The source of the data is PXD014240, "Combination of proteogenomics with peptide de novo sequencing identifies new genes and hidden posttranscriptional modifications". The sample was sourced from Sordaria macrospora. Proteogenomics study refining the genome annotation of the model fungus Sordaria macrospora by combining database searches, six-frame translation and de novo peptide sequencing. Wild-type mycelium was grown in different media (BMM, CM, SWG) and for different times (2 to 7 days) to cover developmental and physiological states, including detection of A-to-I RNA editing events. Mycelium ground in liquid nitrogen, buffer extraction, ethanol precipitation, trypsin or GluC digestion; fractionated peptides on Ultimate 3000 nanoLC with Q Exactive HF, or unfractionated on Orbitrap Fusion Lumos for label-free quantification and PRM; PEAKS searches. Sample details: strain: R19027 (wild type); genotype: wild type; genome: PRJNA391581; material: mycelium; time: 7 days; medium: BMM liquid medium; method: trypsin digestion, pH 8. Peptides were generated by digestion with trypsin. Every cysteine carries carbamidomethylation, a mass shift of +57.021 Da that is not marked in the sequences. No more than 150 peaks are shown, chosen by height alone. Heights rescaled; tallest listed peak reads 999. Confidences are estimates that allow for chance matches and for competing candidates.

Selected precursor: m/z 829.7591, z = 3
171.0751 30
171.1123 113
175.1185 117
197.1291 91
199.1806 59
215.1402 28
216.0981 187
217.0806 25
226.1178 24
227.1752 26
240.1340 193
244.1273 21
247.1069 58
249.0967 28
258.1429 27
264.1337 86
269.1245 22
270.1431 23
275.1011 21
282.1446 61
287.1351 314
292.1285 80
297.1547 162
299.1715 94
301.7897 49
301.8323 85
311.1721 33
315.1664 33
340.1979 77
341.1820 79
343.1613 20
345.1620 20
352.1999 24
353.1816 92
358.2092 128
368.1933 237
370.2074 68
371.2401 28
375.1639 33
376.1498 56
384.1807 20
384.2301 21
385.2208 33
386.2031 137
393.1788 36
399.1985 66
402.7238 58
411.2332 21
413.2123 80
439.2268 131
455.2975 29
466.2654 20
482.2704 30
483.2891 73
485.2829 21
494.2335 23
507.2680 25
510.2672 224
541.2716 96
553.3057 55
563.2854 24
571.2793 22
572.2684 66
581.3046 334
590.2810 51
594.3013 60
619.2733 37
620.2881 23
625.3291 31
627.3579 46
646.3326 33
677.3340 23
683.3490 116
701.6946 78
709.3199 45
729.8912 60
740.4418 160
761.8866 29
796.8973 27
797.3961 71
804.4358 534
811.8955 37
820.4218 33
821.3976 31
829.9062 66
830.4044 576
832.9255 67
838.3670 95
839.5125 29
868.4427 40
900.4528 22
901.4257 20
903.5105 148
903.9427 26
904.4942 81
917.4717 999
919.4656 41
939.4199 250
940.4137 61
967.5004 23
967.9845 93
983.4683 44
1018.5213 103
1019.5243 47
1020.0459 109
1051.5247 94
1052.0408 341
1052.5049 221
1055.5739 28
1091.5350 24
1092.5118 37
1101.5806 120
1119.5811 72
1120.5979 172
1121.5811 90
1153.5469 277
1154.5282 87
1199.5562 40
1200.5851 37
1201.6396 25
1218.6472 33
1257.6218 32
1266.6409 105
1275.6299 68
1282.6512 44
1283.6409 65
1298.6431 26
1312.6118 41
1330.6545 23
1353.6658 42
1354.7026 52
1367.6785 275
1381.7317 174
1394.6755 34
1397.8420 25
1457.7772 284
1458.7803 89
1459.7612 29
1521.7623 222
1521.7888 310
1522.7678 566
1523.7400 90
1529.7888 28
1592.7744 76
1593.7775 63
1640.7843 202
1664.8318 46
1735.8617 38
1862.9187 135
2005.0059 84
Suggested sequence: AVSGAPAAGAAAAPAAYTDVPISGM[Oxidation]RK (confident)
Modifications: oxidation on M25 | Calculated mass: 2486.2588 Da | Explained intensity: 29% | Bond coverage: 17 of 26 | Protein match: Acetyltransferase component of pyruvate dehydrogenase complex (SMACR_09047, A0A8S8ZK53) | Precursor neutral mass: 2486.255 Da
Ions assigned: y7+ (804.44), y14-CH4SO+ (1457.78), b5-H2O+ (368.19), y14+ (1521.76), b3-H2O+ (240.13), int SGA (216.10), b4-H2O+ (297.15), y7-CH4SO+ (740.44), y8+ (903.51), b5+ (386.20), y19+ (1862.92), int PAAGAA (439.23), a5+ (358.21), y10-H2O+ (1101.58), b2+ (171.11), y9+ (1018.52), y22++ (1051.52), y14-CH4SO+ isotope (1458.78), y21+ (2005.01), y15+ (1592.77), y10+ (1119.58), y15+ isotope (1593.78), y5+ (594.30), y7++ (402.72), y9+ isotope (1019.52), y11+ (1282.65), y12+ (1353.67), int PAAYTD (619.27), int APAA (311.17), y11-CH4SO+ (1218.65), b4+ (315.17), b8+ (625.33), y8-CH4SO+ (839.51), b3+ (258.14), y15++ (796.90), y4+ (507.27), int GAP (226.12), y12++ (677.33), y20++ (967.50), int VSG (244.13)